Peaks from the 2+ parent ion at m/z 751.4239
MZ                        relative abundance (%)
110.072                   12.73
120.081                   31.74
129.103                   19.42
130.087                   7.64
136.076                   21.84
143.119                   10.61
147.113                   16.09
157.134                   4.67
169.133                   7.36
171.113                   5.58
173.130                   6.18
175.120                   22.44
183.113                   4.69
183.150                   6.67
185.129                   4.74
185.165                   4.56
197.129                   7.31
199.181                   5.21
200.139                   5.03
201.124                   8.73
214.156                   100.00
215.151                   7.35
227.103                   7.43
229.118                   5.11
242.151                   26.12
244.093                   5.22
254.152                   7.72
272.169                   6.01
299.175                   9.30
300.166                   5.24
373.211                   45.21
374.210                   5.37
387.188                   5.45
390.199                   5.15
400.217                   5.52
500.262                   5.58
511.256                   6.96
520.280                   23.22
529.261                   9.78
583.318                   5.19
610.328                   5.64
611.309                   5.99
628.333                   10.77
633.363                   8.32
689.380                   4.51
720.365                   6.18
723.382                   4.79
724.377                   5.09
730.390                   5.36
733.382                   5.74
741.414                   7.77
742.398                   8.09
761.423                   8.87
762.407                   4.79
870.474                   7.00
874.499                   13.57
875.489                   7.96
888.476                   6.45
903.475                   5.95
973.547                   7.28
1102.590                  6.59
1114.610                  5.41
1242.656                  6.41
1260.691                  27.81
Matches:
1) (cam)-ALGTEVIQLFPEK [moderate]
Annotation:
214.156,a2+
373.211,y3+
120.081,F immonium
1260.691,y11+
242.151,b2+
520.280,y4+
129.103,y1-H2O+
147.113,y1+
874.499,y7+
628.333,b6+
143.119,int LG-CO
529.261,b5+
299.175,b3+
761.423,y6+
201.124,int EV-CO
633.363,y5+
741.414,b7+
130.087,y1-NH3+
227.103,int PE
511.256,b5-H2O+
610.328,b6-H2O+
171.113,int LG
400.217,b4+
387.188,int GTEV
229.118,int EV

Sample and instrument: Taxonomy: Homo sapiens. The enzyme used for digestion was trypsin. Instrument: Q Exactive HF (fragmentation by HCD).